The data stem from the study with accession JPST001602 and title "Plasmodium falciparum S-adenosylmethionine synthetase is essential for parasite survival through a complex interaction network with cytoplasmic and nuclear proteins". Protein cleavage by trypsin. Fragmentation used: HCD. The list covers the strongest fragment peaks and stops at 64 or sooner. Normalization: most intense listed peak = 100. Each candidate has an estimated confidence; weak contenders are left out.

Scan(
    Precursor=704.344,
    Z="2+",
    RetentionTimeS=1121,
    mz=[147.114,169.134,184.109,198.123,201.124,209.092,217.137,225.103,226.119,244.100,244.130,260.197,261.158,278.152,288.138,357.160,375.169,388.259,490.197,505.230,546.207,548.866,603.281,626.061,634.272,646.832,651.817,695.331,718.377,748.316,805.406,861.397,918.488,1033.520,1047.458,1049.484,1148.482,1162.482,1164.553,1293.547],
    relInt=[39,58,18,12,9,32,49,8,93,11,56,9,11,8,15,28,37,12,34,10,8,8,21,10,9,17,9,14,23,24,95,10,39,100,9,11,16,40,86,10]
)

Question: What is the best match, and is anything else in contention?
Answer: DKMDISSNEQIK (99%)

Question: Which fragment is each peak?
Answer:
* 147.11 = y1
* 201.12 = int IS
* 226.12 = b2-H2O
* 244.13 = b2
* 260.20 = y2
* 357.16 = b3-H2O
* 375.17 = b3
* 388.26 = y3
* 490.20 = b4
* 603.28 = b5
* 646.83 = y11++
* 695.33 = precursor-H2O++
* 718.38 = y6
* 805.41 = y7
* 918.49 = y8
* 1033.52 = y9
* 1148.48 = b10
* 1164.55 = y10
Likely also present: LMNGEINEDENK [z=2] - y2 261.16, y4 505.23, y5 634.27, y6 748.32, y7 861.40, y9 1047.46